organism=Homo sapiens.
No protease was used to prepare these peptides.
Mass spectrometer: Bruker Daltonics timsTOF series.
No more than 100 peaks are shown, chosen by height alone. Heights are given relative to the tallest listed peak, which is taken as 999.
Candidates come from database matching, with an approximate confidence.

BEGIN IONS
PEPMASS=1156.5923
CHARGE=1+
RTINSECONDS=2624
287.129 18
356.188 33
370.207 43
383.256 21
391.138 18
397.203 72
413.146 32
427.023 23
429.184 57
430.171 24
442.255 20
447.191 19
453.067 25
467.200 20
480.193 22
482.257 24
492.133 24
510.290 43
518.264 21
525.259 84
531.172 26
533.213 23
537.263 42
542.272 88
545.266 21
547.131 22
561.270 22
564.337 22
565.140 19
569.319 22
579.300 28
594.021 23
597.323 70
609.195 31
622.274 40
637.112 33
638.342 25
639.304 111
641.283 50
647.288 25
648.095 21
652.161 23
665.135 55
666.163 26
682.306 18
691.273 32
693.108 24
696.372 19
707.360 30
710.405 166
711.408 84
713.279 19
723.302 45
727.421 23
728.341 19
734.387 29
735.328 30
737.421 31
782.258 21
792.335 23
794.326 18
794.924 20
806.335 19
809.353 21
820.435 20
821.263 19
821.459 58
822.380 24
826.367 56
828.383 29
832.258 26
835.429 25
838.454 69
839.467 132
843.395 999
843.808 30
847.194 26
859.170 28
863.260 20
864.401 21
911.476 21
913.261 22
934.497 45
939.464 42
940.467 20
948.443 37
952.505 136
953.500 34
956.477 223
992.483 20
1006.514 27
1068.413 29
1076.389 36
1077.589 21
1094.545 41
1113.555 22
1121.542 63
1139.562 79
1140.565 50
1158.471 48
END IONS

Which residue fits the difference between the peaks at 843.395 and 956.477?
For a gap of 113.082, the match is leucine or isoleucine (L/I), with residue mass 113.084.

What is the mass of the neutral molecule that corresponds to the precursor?
With 1.00728 as the proton mass, (m/z − 1.00728) × 1 = 1155.585 Da.

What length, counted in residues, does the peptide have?
Peptide length = 10 residues.

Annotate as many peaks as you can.
y3 +QNW 447.191; y7 843.395; y8 +L 956.477; b6 597.323; b7 +I 710.405; b8 +Q 838.454; b9 +N 952.505; y3-H2O 429.184; y4-H2O 542.272; y7-NH3 826.367; b9-H2O 934.497; a6 569.319; p-NH3 1139.562; int IQN 356.188; int LPGE 397.203; int PGEIQ 525.259; int PGEIQN 639.304; b7 13C 711.408; b9 13C 953.500; p-NH3 13C 1140.565

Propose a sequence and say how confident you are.
TVLPGEIQNW [99%]

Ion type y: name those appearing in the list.
y3, y7 and y8.

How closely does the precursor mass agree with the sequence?
Since the calculated m/z is 1156.5997, the error works out to -6.4 ppm.